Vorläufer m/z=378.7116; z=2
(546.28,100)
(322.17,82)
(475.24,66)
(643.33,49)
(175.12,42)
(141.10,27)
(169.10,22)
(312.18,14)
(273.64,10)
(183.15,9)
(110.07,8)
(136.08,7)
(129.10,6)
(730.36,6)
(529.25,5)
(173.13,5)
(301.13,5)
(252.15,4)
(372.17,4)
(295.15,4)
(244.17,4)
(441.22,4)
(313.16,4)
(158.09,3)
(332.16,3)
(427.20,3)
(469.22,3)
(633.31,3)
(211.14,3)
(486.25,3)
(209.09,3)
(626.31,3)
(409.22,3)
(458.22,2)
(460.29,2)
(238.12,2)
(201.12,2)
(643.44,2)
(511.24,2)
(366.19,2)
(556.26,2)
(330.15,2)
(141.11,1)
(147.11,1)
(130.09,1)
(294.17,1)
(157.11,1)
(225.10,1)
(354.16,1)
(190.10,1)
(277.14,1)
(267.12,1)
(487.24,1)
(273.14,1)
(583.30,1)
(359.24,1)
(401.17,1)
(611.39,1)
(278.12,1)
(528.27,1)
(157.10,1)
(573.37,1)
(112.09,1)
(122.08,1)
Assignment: IPAYHR
Est. probability: 99%
PTMs: none | Formula: C35H53N11O8 | Theoretical neutral mass: 755.4079 Da | Error: +1.0 ppm | Taxon: Homo sapiens | Precursor neutral mass: 755.409 Da | Residues the ladder does not order: none
Explained peaks:
- y4, 546.28
- y5++, 322.17
- y3, 475.24
- y5, 643.33
- y1, 175.12
- internal-PA-CO, 141.10
- internal-PA, 169.10
- y2, 312.18
- y4++, 273.64
- a2, 183.15
- H immonium, 110.07
- Y immonium, 136.08
- y4-NH3, 529.25
- internal-YH, 301.13
- internal-AYH, 372.17
- y2-NH3, 295.15
- y1-NH3, 158.09
- internal-PAY, 332.16
- internal-PAYH, 469.22
- b2, 211.14
- y5-NH3, 626.31
- y3-NH3, 458.22
- y2-H2O, 294.17
- y1-H2O, 157.11
- internal-YH-CO, 273.14
- y4-H2O, 528.27
- R-NH3 immonium, 112.09

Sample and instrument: Organism of origin: Homo sapiens. For these spectra the fragmentation method was HCD.